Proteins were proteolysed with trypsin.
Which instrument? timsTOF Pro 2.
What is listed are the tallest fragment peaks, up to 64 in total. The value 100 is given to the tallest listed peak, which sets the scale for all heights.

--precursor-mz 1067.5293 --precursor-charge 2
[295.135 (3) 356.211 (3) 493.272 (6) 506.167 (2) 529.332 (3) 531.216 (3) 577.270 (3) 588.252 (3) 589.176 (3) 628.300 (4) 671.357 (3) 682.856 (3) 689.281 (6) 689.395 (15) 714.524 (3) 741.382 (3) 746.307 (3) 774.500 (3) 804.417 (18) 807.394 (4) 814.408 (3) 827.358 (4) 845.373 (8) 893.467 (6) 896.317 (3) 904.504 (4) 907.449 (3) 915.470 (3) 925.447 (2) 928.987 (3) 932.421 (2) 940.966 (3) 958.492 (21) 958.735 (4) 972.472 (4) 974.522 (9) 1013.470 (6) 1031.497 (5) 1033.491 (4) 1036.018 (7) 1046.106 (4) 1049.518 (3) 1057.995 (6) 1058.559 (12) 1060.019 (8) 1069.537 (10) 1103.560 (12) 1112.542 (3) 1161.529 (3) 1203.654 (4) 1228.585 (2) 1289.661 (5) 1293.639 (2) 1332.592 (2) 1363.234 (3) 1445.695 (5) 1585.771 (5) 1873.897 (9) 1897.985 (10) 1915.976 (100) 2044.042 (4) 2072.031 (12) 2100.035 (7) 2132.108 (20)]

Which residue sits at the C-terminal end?
Lysine, K.

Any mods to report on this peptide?
Yes, the peptide has oxidation on M2.

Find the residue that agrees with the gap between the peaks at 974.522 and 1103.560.
The match is glutamate (E): gap 129.038, residue mass 129.043.

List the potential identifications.
AM[Oxidation]PQSGTGVSVEAVDPVFQAK
Reliability: 99%
Alternative assignments: none close

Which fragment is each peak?
ion	m/z
y19	1915.976
y19^2+	958.492
y7	804.417
y6	689.395
y10	1103.560
y19-H2O	1897.985
y9	974.522
b9	845.373
b11-H2O	1013.470
b7	689.281
y4	493.272
b11	1031.497
y12	1289.661
b9-H2O	827.358
b8	746.307
b5	531.216
b6	588.252
b10	932.421